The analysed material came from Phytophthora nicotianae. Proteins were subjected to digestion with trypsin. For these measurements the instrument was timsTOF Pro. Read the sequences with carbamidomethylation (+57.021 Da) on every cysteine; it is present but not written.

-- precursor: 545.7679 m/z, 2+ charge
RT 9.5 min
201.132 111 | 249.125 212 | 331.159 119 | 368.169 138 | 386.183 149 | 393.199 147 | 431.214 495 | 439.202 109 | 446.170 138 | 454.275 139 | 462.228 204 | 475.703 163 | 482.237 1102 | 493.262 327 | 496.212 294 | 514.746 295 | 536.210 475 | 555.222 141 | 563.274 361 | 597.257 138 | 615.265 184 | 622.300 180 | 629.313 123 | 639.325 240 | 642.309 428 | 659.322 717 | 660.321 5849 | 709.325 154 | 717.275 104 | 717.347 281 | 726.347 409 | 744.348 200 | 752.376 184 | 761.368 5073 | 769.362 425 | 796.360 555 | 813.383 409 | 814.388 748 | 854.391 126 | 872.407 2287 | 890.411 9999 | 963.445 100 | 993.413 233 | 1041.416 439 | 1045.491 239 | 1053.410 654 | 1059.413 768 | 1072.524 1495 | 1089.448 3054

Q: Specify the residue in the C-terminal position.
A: Lysine (K).

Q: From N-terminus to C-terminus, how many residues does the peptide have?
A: 10 residues.

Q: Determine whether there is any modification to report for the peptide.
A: Yes. Mods: deamidation on Q9.

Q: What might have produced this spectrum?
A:
1) SIETPTGEQ[Deamidated]K (confidence 95%)

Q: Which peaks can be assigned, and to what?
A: 890.411: y8 | 660.321: y6 | 761.368: y7 | 872.407: y8-H2O | 431.214: b4 | 642.309: y6-H2O | 744.348: y7-NH3 | 629.313: b6

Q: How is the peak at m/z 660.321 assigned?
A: m/z 660.321 is labelled y6, which refers to the last 6 residues (PTGEQK), charge 1+.

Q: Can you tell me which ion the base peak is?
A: m/z 890.411, ion y8, the last 8 residues (ETPTGEQK), charge 1+.